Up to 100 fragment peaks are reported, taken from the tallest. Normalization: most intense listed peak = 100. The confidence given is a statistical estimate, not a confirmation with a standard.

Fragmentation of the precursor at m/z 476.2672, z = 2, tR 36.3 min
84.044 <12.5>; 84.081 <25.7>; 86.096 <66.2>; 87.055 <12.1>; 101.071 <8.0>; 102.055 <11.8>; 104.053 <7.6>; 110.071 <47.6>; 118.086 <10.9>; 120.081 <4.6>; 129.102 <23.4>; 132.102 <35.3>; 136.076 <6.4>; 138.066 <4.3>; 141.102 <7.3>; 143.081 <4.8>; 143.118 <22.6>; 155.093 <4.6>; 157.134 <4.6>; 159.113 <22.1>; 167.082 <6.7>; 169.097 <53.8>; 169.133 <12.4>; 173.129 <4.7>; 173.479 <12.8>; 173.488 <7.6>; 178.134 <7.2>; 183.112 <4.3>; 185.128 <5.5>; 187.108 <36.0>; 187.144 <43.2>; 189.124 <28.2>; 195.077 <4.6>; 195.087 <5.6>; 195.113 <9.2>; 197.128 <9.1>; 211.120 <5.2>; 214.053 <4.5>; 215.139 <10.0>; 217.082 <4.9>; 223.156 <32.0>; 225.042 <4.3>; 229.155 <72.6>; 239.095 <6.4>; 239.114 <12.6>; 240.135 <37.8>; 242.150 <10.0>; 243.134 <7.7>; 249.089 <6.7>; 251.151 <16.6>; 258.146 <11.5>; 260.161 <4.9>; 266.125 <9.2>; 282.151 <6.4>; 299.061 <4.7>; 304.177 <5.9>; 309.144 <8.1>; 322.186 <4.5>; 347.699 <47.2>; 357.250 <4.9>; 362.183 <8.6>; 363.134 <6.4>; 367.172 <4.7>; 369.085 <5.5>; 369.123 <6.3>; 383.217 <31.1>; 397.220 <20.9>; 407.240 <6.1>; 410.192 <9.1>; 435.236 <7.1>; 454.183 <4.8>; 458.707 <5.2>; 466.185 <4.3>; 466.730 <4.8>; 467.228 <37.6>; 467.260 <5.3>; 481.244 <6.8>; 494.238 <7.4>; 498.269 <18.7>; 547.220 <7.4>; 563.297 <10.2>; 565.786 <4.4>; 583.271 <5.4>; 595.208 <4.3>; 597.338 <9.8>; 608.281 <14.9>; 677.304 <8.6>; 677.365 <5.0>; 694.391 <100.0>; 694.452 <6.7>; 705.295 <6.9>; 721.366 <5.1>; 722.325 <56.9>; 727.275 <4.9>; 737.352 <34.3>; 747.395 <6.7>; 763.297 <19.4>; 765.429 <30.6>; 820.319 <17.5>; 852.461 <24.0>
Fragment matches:
132.10,y1 +L
260.16,y2 +Q
397.22,y3 +H
498.27,y4 +T
597.34,y5 +V
694.39,y6 +P
347.70,y6(2+)
765.43,y7 +A
383.22,y7(2+)
852.46,y8 +S
187.11,b2 +VS
258.15,b3 +A
242.15,y2-H2O
243.13,y2-NH3
481.24,y4-NH3
677.37,y6-NH3
169.10,b2-H2O
240.14,b3-H2O
159.11,a2
467.26,prec-H2O(2+)
169.13,internal-PV-CO
197.13,internal-PV
211.12,internal-TH-CO
239.11,internal-TH
266.13,internal-HQ
367.17,internal-THQ
435.24,internal-PVTH
563.30,internal-PVTHQ
84.04,imm. Q-NH3
86.10,imm. L/I
101.07,imm. Q
110.07,imm. H
Leading candidate: VSAPVTHQL 0.99
Mods: none
Formula: C42H70N12O13
Calculated monoisotopic mass: 950.5185 Da
Explained intensity: 48%
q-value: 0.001
Protein: Centrosome and spindle pole-associated protein 1 (CSPP1, Q1MSJ5)
Residues: 583-591
Taxon: Homo sapiens
Precursor neutral mass: 950.520 Da
Order taken from the database: none
Likely interfering peptide: TM[+15.9949]NPSSEGL, 2+, precursor 476.21. Ions: y2 189.12, b2 249.09, b3 363.13, b5 547.22, b7 763.30, b8 820.32

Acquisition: This one is from Homo sapiens. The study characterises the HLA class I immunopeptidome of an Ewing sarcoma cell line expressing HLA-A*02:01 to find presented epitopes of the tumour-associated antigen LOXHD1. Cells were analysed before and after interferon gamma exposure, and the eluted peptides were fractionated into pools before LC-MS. The analysis was done without digesting the sample with a protease. These are HCD spectra acquired on Orbitrap Fusion.